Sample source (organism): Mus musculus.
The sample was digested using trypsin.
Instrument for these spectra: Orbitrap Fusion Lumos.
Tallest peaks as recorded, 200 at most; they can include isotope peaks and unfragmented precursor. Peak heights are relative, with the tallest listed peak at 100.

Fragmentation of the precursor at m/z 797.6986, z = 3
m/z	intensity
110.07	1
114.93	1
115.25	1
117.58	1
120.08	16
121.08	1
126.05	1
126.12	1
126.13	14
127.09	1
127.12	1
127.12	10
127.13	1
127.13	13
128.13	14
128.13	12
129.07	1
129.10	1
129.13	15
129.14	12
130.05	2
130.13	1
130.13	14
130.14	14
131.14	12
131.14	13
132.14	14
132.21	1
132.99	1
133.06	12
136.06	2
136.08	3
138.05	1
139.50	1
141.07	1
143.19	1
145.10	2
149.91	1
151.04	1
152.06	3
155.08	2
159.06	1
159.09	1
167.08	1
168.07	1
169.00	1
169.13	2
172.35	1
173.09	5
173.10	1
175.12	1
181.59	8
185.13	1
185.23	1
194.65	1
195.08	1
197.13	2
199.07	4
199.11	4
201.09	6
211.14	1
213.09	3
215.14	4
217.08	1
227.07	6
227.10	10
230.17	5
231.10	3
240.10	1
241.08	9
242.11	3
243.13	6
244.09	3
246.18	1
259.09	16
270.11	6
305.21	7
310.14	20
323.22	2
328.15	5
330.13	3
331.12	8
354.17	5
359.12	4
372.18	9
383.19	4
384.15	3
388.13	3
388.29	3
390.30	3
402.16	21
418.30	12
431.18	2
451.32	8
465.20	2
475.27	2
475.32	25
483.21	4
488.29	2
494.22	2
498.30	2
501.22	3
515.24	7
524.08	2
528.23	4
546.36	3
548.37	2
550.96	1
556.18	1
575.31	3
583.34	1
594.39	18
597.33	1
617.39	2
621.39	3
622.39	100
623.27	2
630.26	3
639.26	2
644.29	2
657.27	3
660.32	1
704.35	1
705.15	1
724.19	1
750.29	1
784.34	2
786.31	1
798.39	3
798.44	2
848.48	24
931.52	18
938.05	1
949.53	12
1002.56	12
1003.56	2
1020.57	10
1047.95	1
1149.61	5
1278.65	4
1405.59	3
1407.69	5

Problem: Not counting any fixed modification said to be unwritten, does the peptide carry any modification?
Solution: Yes, modified as follows: a TMTpro tag on the N-terminus and phosphorylation on S16.

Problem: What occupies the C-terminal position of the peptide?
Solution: Asparagine (N).

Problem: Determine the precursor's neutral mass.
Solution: A neutral mass of 2390.074 Da follows from (m/z − 1.00728) × 3.

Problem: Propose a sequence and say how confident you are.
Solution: [TMTpro]-IGFPETAEEELEEIAS[Phospho]EN
Reliability: almost certain, 99%

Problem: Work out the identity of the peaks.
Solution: 120.08 [immonium F] | 121.08 [immonium F iso1] | 126.12 [tag reporter] | 126.13 [tag reporter] | 127.12 [tag reporter] | 127.12 [tag reporter] | 127.13 [tag reporter] | 127.13 [tag reporter] | 128.13 [tag reporter] | 128.13 [tag reporter] | 129.13 [tag reporter] | 129.14 [tag reporter] | 130.13 [tag reporter] | 130.13 [tag reporter] | 130.14 [tag reporter] | 131.14 [tag reporter] | 131.14 [tag reporter] | 132.14 [tag reporter] | 145.10 [internal TA-CO] | 155.08 [internal TA-H2O] | 173.09 [internal TA] | 185.13 [internal IA] | 199.11 [internal PE-CO] | 201.09 [internal AE] | 213.09 [internal ET-H2O] | 215.14 [internal EL-CO] | 227.10 [internal PE] | 231.10 [internal ET] | 241.08 [internal EE-H2O] | 243.13 [internal EL] | 244.09 [y2-H2O] | 259.09 [internal EE] | 305.21 [intact tag] | 310.14 [internal PET-H2O] | 328.15 [internal PET] | 330.13 [internal AEE] | 331.12 [y3-H3PO4] | 354.17 [internal EEL-H2O] | 372.18 [internal EEL] | 388.13 [internal EEE] | 390.30 [a1] | 402.16 [y4-H3PO4] | 418.30 [b1] | 431.18 [internal ETAE] | 475.32 [b2] | 501.22 [internal EEEL] | 515.24 [y5-H3PO4] | 528.23 [internal PETAE] | 594.39 [a3] | 622.39 [b3] | 644.29 [y6-H3PO4] | 657.27 [internal PETAEE] | 848.48 [b5] | 931.52 [b6-H2O] | 949.53 [b6] | 1002.56 [b7-H2O] | 1003.56 [b7-H2O iso1] | 1020.57 [b7] | 1149.61 [b8] | 1278.65 [b9] | 1407.69 [b10]

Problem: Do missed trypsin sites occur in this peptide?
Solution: No missed cleavages.